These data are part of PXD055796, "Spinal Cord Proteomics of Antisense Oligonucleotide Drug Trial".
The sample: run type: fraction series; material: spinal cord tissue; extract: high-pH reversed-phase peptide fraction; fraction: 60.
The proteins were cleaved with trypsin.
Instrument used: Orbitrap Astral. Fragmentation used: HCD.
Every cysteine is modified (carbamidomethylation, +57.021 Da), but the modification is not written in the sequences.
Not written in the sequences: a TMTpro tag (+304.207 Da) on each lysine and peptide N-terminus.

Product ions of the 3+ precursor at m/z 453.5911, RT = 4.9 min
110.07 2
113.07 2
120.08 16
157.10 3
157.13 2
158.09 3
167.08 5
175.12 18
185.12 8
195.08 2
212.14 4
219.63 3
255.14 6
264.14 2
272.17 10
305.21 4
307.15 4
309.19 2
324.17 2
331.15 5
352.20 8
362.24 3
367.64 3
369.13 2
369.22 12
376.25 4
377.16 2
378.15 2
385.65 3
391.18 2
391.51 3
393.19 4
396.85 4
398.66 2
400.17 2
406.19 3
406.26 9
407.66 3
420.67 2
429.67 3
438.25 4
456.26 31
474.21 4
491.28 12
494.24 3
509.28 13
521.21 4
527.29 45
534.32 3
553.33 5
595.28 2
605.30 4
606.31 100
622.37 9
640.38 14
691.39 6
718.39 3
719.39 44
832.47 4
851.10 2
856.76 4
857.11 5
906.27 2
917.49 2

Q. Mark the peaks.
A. 175.12 y1 | 272.17 y2 | 369.22 y3 | 185.12 y3^2 | 456.26 y4 | 527.29 y5 | 640.38 y6 | 376.25 b1 | 491.28 b2 | 606.31 b3 | 719.39 b4 | 832.47 b5 | 158.09 y1-NH3 | 255.14 y2-NH3 | 352.20 y3-NH3 | 438.25 y4-H2O | 219.63 y4-H2O^2 | 509.28 y5-H2O | 622.37 y6-H2O | 691.39 a4 | 305.21 tag ion

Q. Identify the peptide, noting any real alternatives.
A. ADDILASPPR, probability 99%

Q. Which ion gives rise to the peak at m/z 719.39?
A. The ion observed at m/z 719.39 is b4. It represents the first 4 residues (ADDI), charge 1+.

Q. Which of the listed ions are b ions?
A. b1, b2, b3, b4 and b5.